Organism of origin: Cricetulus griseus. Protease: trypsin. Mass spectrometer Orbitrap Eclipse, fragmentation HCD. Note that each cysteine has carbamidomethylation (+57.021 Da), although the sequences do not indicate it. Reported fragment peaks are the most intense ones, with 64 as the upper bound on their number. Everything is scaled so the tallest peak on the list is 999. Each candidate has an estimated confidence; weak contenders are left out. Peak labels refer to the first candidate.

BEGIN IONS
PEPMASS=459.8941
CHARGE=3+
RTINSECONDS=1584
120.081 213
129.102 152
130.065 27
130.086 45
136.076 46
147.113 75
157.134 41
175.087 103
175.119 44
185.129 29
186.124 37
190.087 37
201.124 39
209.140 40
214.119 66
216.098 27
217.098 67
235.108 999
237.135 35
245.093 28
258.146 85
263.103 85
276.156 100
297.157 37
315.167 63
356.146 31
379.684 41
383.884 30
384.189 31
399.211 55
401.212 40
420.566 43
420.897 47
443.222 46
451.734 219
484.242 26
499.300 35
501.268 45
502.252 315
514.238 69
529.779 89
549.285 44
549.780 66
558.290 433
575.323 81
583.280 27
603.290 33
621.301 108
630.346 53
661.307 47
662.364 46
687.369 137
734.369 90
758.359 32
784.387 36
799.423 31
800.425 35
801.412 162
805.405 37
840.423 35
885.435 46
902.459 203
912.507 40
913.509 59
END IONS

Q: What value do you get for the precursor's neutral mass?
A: Multiplying (m/z − 1.00728) by 3 gives a neutral mass of 1376.660 Da.

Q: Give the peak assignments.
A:
147.113  y1
276.156  y2
502.252  y4
630.346  y5
687.369  y6
801.412  y7
401.212  y7 2+
902.459  y8
451.734  y8 2+
501.268  y9 2+
529.779  y10 2+
558.290  y11 2+
263.103  b2
129.102  y1-H2O
130.086  y1-NH3
258.146  y2-H2O
484.242  y4-H2O
784.387  y7-NH3
885.435  y8-NH3
443.222  y8-NH3 2+
549.285  y11-H2O 2+
549.780  y11-NH3 2+
245.093  b2-H2O
235.108  a2
186.124  internal GK
201.124  internal VT
214.119  internal GGV
216.098  internal TN
297.157  internal VTN-H2O
315.167  internal VTN
356.146  internal PEE
120.081  F immonium

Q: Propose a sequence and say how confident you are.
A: DFGGVTNGKPEEK (99%)
Another precursor seems to contribute: VQHVIHYQVPR/3 at m/z 459.26, with y1 175.119, y4 499.300, y5 662.364, y6 799.423, y7 912.507